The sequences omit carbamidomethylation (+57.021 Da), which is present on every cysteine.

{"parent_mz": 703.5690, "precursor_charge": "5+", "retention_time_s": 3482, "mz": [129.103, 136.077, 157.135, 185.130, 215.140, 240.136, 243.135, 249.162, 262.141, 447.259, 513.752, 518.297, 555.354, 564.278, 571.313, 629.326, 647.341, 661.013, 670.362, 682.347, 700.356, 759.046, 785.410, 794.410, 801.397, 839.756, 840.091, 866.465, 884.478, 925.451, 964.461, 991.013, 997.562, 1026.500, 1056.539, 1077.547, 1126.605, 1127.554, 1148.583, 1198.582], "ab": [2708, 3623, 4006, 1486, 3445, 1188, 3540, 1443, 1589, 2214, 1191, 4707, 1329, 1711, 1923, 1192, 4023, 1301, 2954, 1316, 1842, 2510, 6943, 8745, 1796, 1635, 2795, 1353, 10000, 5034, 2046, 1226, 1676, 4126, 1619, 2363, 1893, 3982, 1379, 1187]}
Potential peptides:
  AIEKIDDVLELYMGIRDIDLATTMFEAGKDK (confidence 99%)
Monoisotopic mass: 3512.7783 Da; Bond coverage: 18 of 30; Protein match: PDZ domain-containing protein GIPC2 (GIPC2, Q8TF65); Protein positions: 246-276
Peak identities: y2 262.14, y4 447.26, y5 518.30, y6 647.34, y7 794.41, y8 925.45, y9 1026.50, y9 2+ 513.75, y10 1127.55, y10 2+ 564.28, y11 1198.58, y18 2+ 991.01, y18 3+ 661.01, y19 2+ 1056.54, y20 3+ 759.05, y22 3+ 839.76, b2 185.13, b5 555.35, b7 785.41, b8 884.48, b9 997.56, b10 1126.61, y1-H2O 129.10, y6-H2O 629.33, b8-H2O 866.47, a2 157.14, int(IE-CO) 215.14, int(IE) 243.14, Imm-Y 136.08, y22 3+ M+1 840.09

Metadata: organism=Homo sapiens. Proteolysis: trypsin. Peptides were fragmented with HCD.